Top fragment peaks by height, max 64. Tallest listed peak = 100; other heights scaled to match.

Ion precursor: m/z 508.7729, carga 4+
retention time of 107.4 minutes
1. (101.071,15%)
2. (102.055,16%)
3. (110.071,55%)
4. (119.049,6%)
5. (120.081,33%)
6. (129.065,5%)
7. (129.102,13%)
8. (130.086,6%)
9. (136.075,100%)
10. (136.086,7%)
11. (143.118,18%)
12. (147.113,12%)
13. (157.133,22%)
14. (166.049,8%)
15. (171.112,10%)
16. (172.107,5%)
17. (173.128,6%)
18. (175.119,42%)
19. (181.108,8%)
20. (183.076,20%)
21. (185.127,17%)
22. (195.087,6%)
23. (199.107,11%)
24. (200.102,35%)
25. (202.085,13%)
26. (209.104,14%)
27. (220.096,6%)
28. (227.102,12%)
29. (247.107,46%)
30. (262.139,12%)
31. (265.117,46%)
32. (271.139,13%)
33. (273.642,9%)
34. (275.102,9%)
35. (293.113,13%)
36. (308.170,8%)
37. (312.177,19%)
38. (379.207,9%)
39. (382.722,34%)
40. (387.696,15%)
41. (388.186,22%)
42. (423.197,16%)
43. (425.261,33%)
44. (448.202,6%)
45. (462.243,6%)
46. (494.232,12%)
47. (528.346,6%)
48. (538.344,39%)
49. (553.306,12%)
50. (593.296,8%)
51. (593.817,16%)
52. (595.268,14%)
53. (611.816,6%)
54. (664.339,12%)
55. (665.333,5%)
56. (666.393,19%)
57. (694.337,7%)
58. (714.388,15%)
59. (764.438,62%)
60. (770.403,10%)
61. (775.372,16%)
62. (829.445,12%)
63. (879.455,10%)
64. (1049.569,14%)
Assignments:
Q immonium	101.071
a1	102.055
H immonium	110.071
Y immonium	136.075
int(AV-CO)	143.118
int(LA-CO)	157.133
int(AV)	171.112
int(AQ-CO)	172.107
y1	175.119
int(AH-CO)	181.108
int(LA)	185.127
int(HG)	195.087
int(PE-CO)	199.107
int(AQ)	200.102
int(AH)	209.104
int(PE)	227.102
a2	265.117
int(AQA)	271.139
b2-H2O	275.102
b2	293.113
int(VAH)	308.170
y2	312.177
int(AVAH)	379.207
y6++	382.722
b3-H2O	388.186
int(HGID)	423.197
y3	425.261
y4	538.344
y10++	593.817
y13++	714.388
y6	764.438
y9	1049.569
ID: EYLAQAVAHGIDPELLHR
Assignment confidence: confident
Alternatives: none found
Mods: none
Error: +4.3 ppm
Share of listed intensity explained: 66%
Backbone bonds with an ion: 9 of 17
Neutral mass: 2031.062 Da
Order taken from the database: E1-Y2, L3-Q5, A6-A8, G10-D12, P13-E14
Apparently also in the isolation window: DRPLALYVFGEDK/3 at m/z 508.27, with y1 147.113, y2 262.139, y4 448.202, b5 553.306, y5 595.268, b6 666.393, y6 694.337

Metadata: Protein cleavage by trypsin. The fragmentation method was HCD, and the measurements were made on Q Exactive.